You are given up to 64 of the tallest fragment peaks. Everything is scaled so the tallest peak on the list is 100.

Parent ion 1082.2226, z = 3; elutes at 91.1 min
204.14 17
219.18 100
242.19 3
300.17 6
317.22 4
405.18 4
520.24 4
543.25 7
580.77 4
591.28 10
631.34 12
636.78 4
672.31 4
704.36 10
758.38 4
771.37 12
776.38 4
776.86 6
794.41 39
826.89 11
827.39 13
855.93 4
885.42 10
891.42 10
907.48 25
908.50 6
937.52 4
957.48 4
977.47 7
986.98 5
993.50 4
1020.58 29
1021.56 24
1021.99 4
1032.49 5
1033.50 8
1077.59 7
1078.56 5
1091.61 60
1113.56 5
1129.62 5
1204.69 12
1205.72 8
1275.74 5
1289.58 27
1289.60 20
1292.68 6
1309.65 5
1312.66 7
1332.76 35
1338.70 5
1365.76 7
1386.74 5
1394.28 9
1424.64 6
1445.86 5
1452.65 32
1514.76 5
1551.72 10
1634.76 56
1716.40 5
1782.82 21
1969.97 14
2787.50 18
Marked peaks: 204.14 is y2 | 242.19 is internal-LK | 300.17 is b2 | 317.22 is y3 | 405.18 is internal-FQE | 543.25 is b4 | 580.77 is b9²⁺ | 631.34 is y6 | 636.78 is b10-NH3²⁺ | 672.31 is b5 | 771.37 is b6 | 776.38 is y7-H2O | 794.41 is y7 | 826.89 is b13²⁺ | 827.39 is b13²⁺ 13C | 885.42 is b7 | 891.42 is b14-H2O²⁺ | 907.48 is y8 | 1020.58 is y9 | 1032.49 is b8 | 1091.61 is y10 | 1204.69 is y11 | 1275.74 is y12 | 1289.58 is b10 | 1332.76 is y13 | 1424.64 is a11 | 1445.86 is y14 | 1452.65 is b11 | 1551.72 is b12 | 1634.76 is b13-H2O | 1782.82 is b14-NH3 | 1969.97 is b16
Possible sequences:
1. (cam)-NKDQEVNFQEYVTFLGALALIYNEALKG (confidence 55%)
2. NK(cam)DQEVNFQEYVTFLGALALIYNEALKG (confidence 15%)
Same sequence; the site is what is uncertain.

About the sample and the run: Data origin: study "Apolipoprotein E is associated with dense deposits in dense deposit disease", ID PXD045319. The origin of the sample is Homo sapiens. Experimental condition: material: laser-microdissected glomeruli (FFPE kidney biopsy); clinical group: dense deposit disease. Proteolysis: trypsin.